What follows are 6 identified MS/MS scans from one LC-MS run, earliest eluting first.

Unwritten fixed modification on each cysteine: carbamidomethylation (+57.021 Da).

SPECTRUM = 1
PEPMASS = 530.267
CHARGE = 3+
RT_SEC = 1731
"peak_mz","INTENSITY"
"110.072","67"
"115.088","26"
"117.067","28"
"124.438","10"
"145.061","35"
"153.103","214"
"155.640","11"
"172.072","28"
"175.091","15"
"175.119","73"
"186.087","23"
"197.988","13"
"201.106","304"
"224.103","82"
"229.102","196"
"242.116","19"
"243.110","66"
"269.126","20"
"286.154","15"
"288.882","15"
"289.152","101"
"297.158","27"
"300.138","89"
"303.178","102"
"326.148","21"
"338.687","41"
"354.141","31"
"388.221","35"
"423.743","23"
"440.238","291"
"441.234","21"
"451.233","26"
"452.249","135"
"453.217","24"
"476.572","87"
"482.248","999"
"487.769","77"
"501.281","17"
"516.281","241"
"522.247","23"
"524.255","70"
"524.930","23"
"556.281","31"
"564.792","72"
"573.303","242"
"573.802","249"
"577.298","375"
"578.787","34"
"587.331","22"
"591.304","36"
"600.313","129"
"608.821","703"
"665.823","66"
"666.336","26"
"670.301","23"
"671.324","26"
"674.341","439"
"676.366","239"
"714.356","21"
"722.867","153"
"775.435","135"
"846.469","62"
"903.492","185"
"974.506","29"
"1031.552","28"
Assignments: 175.119 -> y1+ +R | 303.178 -> y2+ +Q | 440.238 -> y3+ +H | 577.298 -> y4+ +H | 289.152 -> y4++ | 676.366 -> y5+ +V | 338.687 -> y5++ | 775.435 -> y6+ +V | 388.221 -> y6++ | 846.469 -> y7+ +A | 423.743 -> y7++ | 903.492 -> y8+ +G | 452.249 -> y8++ | 487.769 -> y9++ +A | 1031.552 -> y10+ +G | 516.281 -> y10++ | 573.303 -> y11++ +N | 608.821 -> y12++ +A | 674.341 -> y13++ +M | 722.867 -> y14++ +P | 482.248 -> y14+++ | 145.061 -> b2+ +GS | 242.116 -> b3+ +P | 286.154 -> y2-NH3+ | 564.792 -> y11-NH3++ | 600.313 -> y12-NH3++ | 665.823 -> y13-NH3++ | 714.356 -> y14-NH3++ | 224.103 -> b3-H2O+ | 117.067 -> a2+ | 172.072 -> internal NG | 186.087 -> internal AN | 201.106 -> internal PM-CO | 229.102 -> internal PM | 243.110 -> internal ANG | 300.138 -> internal PMA | 110.072 -> imm. H | 573.802 -> y11++ isotope
Putative IDs:
- GSPMANGAGAVVHHQR - 99%
PTMs: none | Bonds covered: 14 of 15 | Protein's organism: Homo sapiens | Order taken from the database: G1-S2

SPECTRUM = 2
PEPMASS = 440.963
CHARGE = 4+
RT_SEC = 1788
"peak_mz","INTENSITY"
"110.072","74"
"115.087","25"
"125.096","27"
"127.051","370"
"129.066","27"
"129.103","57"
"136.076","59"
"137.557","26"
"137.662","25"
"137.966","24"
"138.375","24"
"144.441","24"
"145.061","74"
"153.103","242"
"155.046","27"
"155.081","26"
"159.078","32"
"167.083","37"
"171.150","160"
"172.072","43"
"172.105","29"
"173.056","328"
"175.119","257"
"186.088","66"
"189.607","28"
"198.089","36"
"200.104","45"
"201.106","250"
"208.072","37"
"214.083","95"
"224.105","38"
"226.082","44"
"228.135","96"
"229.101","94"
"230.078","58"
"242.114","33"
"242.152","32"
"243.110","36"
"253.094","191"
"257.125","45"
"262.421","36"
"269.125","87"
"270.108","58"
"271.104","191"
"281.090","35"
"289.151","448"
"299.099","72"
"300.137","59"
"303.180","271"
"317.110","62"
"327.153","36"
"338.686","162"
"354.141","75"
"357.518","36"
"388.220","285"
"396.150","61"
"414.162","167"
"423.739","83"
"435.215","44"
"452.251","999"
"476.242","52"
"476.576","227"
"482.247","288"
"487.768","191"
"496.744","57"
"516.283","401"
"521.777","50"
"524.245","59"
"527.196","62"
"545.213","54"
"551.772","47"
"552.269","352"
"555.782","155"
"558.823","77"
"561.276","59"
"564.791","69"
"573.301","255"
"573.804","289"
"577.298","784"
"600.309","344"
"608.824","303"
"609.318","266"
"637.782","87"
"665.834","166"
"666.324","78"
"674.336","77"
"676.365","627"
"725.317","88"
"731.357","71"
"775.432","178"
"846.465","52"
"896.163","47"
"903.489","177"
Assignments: 175.119 -> y1+ +R | 303.180 -> y2+ +Q | 577.298 -> y4+ +HH | 289.151 -> y4++ | 676.365 -> y5+ +V | 338.686 -> y5++ | 775.432 -> y6+ +V | 388.220 -> y6++ | 846.465 -> y7+ +A | 423.739 -> y7++ | 903.489 -> y8+ +G | 452.251 -> y8++ | 487.768 -> y9++ +A | 516.283 -> y10++ +G | 573.301 -> y11++ +N | 608.824 -> y12++ +A | 674.336 -> y13++ +M | 482.247 -> y14+++ +P | 173.056 -> b2+ +GD | 230.078 -> b3+ +G | 317.110 -> b4+ +S | 414.162 -> b5+ +P | 564.791 -> y11-NH3++ | 600.309 -> y12-NH3++ | 665.834 -> y13-NH3++ | 155.046 -> b2-H2O+ | 299.099 -> b4-H2O+ | 396.150 -> b5-H2O+ | 527.196 -> b6-H2O+ | 145.061 -> a2+ | 129.066 -> internal GA | 172.072 -> internal NG | 186.088 -> internal AN | 200.104 -> internal AGA | 201.106 -> internal PM-CO | 224.105 -> internal GSP-H2O | 228.135 -> internal GAV | 229.101 -> internal PM | 242.114 -> internal GSP | 243.110 -> internal ANG | 257.125 -> internal GAGA | 300.137 -> internal PMA | 110.072 -> imm. H | 573.804 -> y11++ isotope
Putative IDs:
- GDGSPMANGAGAVVHHQR - 99%
PTMs: none | Bonds covered: 15 of 17 | Protein's organism: Homo sapiens | Order taken from the database: G1-D2

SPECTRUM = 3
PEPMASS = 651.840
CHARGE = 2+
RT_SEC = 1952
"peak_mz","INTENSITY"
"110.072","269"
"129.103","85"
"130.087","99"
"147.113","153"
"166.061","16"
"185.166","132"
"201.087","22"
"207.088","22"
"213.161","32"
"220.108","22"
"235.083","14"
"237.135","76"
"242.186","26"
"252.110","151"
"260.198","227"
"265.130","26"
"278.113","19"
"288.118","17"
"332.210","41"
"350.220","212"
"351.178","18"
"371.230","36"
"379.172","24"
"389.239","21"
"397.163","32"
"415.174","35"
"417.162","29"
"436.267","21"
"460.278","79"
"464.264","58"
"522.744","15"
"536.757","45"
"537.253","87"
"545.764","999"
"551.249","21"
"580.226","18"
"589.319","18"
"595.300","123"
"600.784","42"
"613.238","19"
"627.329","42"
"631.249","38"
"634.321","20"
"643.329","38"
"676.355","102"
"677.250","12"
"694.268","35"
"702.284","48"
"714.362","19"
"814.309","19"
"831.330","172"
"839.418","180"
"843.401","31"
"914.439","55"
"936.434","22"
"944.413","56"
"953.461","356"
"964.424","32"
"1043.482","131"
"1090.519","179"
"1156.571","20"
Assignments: 147.113 -> y1+ +K | 260.198 -> y2+ +I | 389.239 -> y3+ +E | 460.278 -> y4+ +A | 589.319 -> y5+ +E | 676.355 -> y6+ +S | 839.418 -> y7+ +Y | 953.461 -> y8+ +N | 1090.519 -> y9+ +H | 545.764 -> y9++ | 595.300 -> y10++ +V | 213.161 -> b2+ +IV | 350.220 -> b3+ +H | 464.264 -> b4+ +N | 627.329 -> b5+ +Y | 714.362 -> b6+ +S | 843.401 -> b7+ +E | 914.439 -> b8+ +A | 1043.482 -> b9+ +E | 1156.571 -> b10+ +I | 129.103 -> y1-H2O+ | 130.087 -> y1-NH3+ | 242.186 -> y2-H2O+ | 371.230 -> y3-H2O+ | 936.434 -> y8-NH3+ | 536.757 -> y9-H2O++ | 537.253 -> y9-NH3++ | 332.210 -> b3-H2O+ | 185.166 -> a2+ | 436.267 -> a4+ | 643.329 -> precursor-NH3++ | 201.087 -> internal EA | 237.135 -> internal VH | 252.110 -> internal HN | 278.113 -> internal NY | 288.118 -> internal SEA | 351.178 -> internal VHN | 415.174 -> internal HNY | 417.162 -> internal SEAE | 110.072 -> imm. H
Putative IDs:
- IVHNYSEAEIK - 99%
PTMs: none | Bonds covered: 10 of 10 | Order taken from the database: none

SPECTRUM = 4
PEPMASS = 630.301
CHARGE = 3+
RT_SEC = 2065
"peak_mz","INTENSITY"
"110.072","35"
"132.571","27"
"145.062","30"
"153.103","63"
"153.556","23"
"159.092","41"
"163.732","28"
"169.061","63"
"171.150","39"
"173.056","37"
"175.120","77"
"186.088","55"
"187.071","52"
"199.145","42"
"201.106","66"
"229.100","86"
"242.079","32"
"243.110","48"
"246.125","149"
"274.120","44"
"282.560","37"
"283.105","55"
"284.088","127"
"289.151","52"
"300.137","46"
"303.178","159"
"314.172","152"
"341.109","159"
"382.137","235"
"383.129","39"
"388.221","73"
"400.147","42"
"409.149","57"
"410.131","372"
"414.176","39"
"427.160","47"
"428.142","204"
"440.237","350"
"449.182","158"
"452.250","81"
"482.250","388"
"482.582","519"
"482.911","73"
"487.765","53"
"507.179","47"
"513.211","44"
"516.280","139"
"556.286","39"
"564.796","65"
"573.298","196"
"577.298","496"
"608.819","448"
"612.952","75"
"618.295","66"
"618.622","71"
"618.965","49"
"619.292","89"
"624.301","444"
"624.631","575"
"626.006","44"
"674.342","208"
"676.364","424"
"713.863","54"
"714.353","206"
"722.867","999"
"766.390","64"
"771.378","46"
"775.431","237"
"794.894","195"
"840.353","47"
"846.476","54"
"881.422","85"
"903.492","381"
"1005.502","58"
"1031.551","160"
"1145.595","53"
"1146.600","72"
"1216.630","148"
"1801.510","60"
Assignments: 175.120 -> y1+ +R | 303.178 -> y2+ +Q | 440.237 -> y3+ +H | 577.298 -> y4+ +H | 289.151 -> y4++ | 676.364 -> y5+ +V | 775.431 -> y6+ +V | 388.221 -> y6++ | 846.476 -> y7+ +A | 903.492 -> y8+ +G | 452.250 -> y8++ | 487.765 -> y9++ +A | 1031.551 -> y10+ +G | 516.280 -> y10++ | 1145.595 -> y11+ +N | 573.298 -> y11++ | 1216.630 -> y12+ +A | 608.819 -> y12++ | 674.342 -> y13++ +M | 722.867 -> y14++ +P | 766.390 -> y15++ +S | 794.894 -> y16++ +G | 186.088 -> b2+ +QG | 714.353 -> y14-NH3++ | 169.061 -> b2-NH3+ | 283.105 -> b3-H2O+ | 284.088 -> b3-NH3+ | 341.109 -> b4-NH3+ | 427.160 -> b5-H2O+ | 428.142 -> b5-NH3+ | 624.301 -> precursor-H2O+++ | 624.631 -> precursor-NH3+++ | 145.062 -> internal GS | 171.150 -> internal VV-CO | 173.056 -> internal GD | 199.145 -> internal VV | 201.106 -> internal PM-CO | 229.100 -> internal PM | 243.110 -> internal ANG | 300.137 -> internal PMA | 110.072 -> imm. H | 1146.600 -> y11+ isotope
Putative IDs:
- QGDGSPMANGAGAVVHHQR - 99%
PTMs: none | Bonds covered: 17 of 18 | Protein's organism: Homo sapiens | Order taken from the database: Q1-G2

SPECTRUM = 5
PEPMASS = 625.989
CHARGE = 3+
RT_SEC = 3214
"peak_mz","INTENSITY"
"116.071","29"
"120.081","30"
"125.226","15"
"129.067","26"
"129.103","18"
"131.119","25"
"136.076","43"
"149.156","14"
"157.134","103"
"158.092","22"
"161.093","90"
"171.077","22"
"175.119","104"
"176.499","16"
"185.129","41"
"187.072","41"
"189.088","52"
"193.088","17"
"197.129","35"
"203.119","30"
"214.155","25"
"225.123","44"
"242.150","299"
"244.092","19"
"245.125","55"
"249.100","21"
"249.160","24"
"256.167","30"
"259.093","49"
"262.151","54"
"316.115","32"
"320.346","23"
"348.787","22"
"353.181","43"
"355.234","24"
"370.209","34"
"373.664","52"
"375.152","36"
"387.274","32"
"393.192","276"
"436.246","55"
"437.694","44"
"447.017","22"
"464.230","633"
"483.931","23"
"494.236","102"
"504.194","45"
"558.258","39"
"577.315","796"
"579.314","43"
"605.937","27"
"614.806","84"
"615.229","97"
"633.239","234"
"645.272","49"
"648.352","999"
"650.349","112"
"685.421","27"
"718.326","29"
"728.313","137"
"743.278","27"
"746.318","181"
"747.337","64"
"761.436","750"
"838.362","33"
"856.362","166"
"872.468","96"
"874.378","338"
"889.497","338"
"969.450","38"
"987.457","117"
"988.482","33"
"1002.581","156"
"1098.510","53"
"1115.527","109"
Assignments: 175.119 -> y1+ +R | 262.151 -> y2+ +S | 393.192 -> y3+ +M | 464.230 -> y4+ +A | 577.315 -> y5+ +L | 648.352 -> y6+ +A | 761.436 -> y7+ +L | 889.497 -> y8+ +Q | 1002.581 -> y9+ +L | 189.088 -> b2+ +TS | 375.152 -> b4+ +GE | 504.194 -> b5+ +E | 633.239 -> b6+ +E | 746.318 -> b7+ +L | 874.378 -> b8+ +Q | 987.457 -> b9+ +L | 1115.527 -> b10+ +Q | 158.092 -> y1-NH3+ | 245.125 -> y2-NH3+ | 872.468 -> y8-NH3+ | 436.246 -> y8-H2O++ | 171.077 -> b2-H2O+ | 615.229 -> b6-H2O+ | 728.313 -> b7-H2O+ | 856.362 -> b8-H2O+ | 969.450 -> b9-H2O+ | 1098.510 -> b10-NH3+ | 161.093 -> a2+ | 718.326 -> a7+ | 157.134 -> internal LA-CO | 185.129 -> internal LA | 187.072 -> internal GE | 214.155 -> internal LQ-CO | 242.150 -> internal LQ | 256.167 -> internal ALA | 259.093 -> internal EE | 316.115 -> internal GEE | 355.234 -> internal LQL | 370.209 -> internal QLQ
Putative IDs:
- TSGEEELQLQLALAMSR - 99%
PTMs: none | Bonds covered: 14 of 16 | Order taken from the database: T1-S2, G3-E4

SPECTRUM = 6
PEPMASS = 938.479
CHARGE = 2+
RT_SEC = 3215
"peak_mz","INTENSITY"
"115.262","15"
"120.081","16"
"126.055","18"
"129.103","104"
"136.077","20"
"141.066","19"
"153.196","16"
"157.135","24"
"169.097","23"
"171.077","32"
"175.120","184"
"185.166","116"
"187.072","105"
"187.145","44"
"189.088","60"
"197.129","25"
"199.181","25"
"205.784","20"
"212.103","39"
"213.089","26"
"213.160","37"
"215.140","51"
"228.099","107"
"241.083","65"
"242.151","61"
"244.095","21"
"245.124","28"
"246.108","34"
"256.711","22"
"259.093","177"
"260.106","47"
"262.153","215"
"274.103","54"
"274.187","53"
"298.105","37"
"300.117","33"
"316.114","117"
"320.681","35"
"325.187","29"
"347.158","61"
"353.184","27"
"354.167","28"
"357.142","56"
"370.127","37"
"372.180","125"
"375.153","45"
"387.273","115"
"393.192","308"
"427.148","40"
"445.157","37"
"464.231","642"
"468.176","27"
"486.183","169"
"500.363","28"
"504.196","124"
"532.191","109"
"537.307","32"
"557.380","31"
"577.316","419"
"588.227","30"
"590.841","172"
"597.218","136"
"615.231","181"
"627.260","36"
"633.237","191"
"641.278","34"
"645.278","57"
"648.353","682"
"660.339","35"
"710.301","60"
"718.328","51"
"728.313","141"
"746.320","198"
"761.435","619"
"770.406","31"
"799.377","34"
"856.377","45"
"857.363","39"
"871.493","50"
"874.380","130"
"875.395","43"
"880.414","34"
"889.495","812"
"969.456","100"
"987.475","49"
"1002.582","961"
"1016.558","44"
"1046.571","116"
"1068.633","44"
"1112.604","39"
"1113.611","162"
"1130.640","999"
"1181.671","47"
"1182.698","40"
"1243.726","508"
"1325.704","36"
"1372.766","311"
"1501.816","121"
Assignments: 175.120 -> y1+ +R | 262.153 -> y2+ +S | 393.192 -> y3+ +M | 464.231 -> y4+ +A | 577.316 -> y5+ +L | 648.353 -> y6+ +A | 761.435 -> y7+ +L | 889.495 -> y8+ +Q | 1002.582 -> y9+ +L | 1130.640 -> y10+ +Q | 1243.726 -> y11+ +L | 1372.766 -> y12+ +E | 1501.816 -> y13+ +E | 189.088 -> b2+ +TS | 246.108 -> b3+ +G | 375.153 -> b4+ +E | 504.196 -> b5+ +E | 633.237 -> b6+ +E | 746.320 -> b7+ +L | 874.380 -> b8+ +Q | 987.475 -> b9+ +L | 245.124 -> y2-NH3+ | 871.493 -> y8-H2O+ | 1113.611 -> y10-NH3+ | 171.077 -> b2-H2O+ | 228.099 -> b3-H2O+ | 357.142 -> b4-H2O+ | 486.183 -> b5-H2O+ | 615.231 -> b6-H2O+ | 728.313 -> b7-H2O+ | 856.377 -> b8-H2O+ | 857.363 -> b8-NH3+ | 969.456 -> b9-H2O+ | 347.158 -> a4+ | 718.328 -> a7+ | 187.072 -> internal GE | 241.083 -> internal EE-H2O | 242.151 -> internal LQ | 259.093 -> internal EE | 274.103 -> internal SGE | 298.105 -> internal GEE-H2O | 316.114 -> internal GEE | 354.167 -> internal EEL-H2O | 372.180 -> internal EEL | 445.157 -> internal GEEE
Putative IDs:
- TSGEEELQLQLALAMSR - 99%
PTMs: none | Bonds covered: 15 of 16 | Order taken from the database: T1-S2

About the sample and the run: Species sampled: Homo sapiens. Peptides were fragmented with HCD.